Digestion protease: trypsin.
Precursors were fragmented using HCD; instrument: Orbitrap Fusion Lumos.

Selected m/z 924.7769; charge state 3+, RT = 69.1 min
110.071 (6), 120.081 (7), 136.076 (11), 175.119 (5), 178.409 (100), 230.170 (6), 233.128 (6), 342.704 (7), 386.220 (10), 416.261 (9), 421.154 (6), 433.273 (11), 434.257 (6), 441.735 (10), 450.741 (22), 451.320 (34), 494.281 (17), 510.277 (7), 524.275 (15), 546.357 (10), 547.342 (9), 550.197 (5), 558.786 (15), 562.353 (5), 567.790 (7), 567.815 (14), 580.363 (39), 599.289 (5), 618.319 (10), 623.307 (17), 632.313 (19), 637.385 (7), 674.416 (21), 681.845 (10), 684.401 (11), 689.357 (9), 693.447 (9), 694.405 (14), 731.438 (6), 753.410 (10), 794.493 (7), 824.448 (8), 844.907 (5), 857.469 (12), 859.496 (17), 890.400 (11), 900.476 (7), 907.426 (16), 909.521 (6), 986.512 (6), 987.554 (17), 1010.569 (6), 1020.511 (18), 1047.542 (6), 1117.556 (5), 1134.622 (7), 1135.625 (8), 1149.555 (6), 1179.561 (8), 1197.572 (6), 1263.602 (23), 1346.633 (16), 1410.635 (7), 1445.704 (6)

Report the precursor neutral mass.
2771.309 Da. Working: subtract the proton mass 1.00728 from the m/z, then multiply by 3.

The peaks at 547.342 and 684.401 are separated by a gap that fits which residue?
The step is 137.059; histidine (H) has residue mass 137.059 and matches it.

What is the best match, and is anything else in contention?
[TMTpro]-ELHSEFSEVM[Oxidation]NEIW[Dioxidation]ASDQIR
P(correct): 90%

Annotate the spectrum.
110.071 imm. H | 120.081 imm. F | 175.119 y1 | 342.704 b3²⁺ | 386.220 b4²⁺ | 416.261 y3 | 434.257 b1 | 441.735 b5-H2O²⁺ | 450.741 b5²⁺ | 524.275 b6²⁺ | 547.342 b2 | 558.786 b7-H2O²⁺ | 567.790 b7²⁺ | 618.319 y5 | 623.307 b8-H2O²⁺ | 632.313 b8²⁺ | 681.845 b9²⁺ | 684.401 b3 | 689.357 y6 | 890.400 y7-NH3 | 900.476 b5 | 907.426 y7 | 1020.511 y8 | 1047.542 b6 | 1149.555 y9 | 1346.633 y11-CH4SO | 1410.635 y11 | 1445.704 y12-CH4SO

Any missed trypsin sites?
The peptide contains none.

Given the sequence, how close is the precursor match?
The mass error is +2.0 ppm, as the calculated m/z is 924.7750.

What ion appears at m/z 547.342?
The ion b2 accounts for m/z 547.342: the first 2 residues (EL), charge 1+.